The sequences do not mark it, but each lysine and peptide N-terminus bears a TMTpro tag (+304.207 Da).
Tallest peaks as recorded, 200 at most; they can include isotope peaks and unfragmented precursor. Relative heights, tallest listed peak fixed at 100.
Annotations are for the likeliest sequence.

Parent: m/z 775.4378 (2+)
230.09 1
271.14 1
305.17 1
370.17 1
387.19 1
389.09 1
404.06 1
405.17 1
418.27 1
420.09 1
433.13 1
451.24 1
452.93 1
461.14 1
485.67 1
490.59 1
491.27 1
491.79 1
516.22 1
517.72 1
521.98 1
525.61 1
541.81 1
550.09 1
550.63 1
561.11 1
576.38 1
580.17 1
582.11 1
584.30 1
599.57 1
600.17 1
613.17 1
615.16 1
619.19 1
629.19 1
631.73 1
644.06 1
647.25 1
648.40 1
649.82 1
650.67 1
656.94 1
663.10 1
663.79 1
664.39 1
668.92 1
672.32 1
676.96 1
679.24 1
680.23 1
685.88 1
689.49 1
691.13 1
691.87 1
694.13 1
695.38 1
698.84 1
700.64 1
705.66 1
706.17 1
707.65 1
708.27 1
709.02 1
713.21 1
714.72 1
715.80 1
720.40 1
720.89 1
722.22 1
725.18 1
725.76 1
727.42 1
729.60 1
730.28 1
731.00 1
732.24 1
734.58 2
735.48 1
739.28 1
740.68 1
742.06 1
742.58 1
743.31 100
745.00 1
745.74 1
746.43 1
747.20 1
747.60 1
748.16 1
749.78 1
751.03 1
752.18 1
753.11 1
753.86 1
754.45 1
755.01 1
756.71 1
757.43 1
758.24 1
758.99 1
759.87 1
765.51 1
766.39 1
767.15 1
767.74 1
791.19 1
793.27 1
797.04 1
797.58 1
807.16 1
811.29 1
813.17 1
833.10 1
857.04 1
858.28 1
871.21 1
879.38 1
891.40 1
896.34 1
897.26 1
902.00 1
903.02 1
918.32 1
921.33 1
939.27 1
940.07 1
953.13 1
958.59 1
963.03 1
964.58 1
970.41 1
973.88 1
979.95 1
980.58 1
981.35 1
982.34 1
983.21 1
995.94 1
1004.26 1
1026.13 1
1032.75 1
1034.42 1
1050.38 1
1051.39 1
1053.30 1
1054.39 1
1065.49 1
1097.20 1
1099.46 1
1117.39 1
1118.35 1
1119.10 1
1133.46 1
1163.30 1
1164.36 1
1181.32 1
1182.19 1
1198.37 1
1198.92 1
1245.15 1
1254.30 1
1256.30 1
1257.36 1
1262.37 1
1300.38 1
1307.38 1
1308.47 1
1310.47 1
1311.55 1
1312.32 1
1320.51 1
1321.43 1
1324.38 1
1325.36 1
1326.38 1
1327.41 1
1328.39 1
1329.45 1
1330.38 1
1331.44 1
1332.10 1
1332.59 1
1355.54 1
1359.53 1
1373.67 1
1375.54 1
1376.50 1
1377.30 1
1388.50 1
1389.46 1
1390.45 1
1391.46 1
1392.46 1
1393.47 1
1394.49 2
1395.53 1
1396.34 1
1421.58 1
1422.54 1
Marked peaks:
* 743.31 = y6
Rank 1: QM(+15.99)VQNIEVIR (uncertain, 60%)
Precursor neutral mass: 1548.861 Da

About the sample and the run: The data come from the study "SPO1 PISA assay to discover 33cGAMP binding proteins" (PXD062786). The sample originates from Bacillus phage SPO1. The sample: material: phage-infected cell lysate; extract: soluble protein after heat treatment (PISA); multiplexed conditions: buffer control, 3′3′-cGAMP 200 µM, 3′3′-cGG 200 µM; heat gradient 48–58 °C. Proteolytic enzyme: trypsin. Which instrument and fragmentation? Orbitrap Eclipse and CID. Low-resolution MS/MS; allow 0.5 m/z on fragment masses.